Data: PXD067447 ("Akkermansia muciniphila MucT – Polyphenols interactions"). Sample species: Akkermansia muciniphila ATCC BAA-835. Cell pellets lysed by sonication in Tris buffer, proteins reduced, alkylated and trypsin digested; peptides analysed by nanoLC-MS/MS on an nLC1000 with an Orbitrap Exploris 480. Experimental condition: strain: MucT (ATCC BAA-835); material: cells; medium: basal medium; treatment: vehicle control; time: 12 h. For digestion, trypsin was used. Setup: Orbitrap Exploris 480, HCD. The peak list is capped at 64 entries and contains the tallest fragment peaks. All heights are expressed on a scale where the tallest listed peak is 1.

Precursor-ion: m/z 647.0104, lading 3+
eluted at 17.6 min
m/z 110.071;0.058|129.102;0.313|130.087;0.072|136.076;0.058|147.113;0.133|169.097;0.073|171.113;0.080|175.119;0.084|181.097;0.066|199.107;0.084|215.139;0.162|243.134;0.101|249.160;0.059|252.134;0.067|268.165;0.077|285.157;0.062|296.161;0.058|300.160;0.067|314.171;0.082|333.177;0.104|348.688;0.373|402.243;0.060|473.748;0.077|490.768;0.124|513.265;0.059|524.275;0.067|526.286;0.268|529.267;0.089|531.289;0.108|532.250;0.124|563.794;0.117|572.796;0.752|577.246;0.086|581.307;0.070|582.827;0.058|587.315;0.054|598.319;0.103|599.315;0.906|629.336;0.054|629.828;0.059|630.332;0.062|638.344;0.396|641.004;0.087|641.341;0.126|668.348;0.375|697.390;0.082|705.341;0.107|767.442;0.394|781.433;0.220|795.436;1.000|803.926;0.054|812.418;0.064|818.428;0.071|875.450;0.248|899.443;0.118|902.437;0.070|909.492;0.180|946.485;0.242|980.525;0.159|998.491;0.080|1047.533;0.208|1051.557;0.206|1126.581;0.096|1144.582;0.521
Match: ERELAPVPTAGLKEDGEK 99%
Modifications: none
Chemical formula: C83H139N23O30
Mass error: +1.8 ppm
Intensity explained: 67%
Bond coverage: 11 of 17
Precursor neutral mass: 1938.009 Da
Explained peaks: 129.10 (y1-H2O), 130.09 (y1-NH3), 147.11 (y1), 169.10 (internal AP), 171.11 (internal GL), 181.10 (internal PT-H2O), 199.11 (internal PT), 215.14 (internal EL-CO), 243.13 (internal EL), 268.17 (internal APV), 296.16 (internal ELA-H2O), 300.16 (b5(2+)), 314.17 (internal ELA), 333.18 (y3), 348.69 (b6(2+)), 473.75 (y9(2+)), 524.28 (y10(2+)), 563.79 (y11-H2O(2+)), 572.80 (y11(2+)), 577.25 (y5), 581.31 (b5-H2O), 599.32 (b5), 641.00 (parent-H2O(3+)), 641.34 (parent-NH3(3+)), 705.34 (y6), 767.44 (a7), 795.44 (b7), 803.93 (b15(2+)), 818.43 (y7), 875.45 (y8), 946.49 (y9), 1047.53 (y10), 1126.58 (y11-H2O), 1144.58 (y11)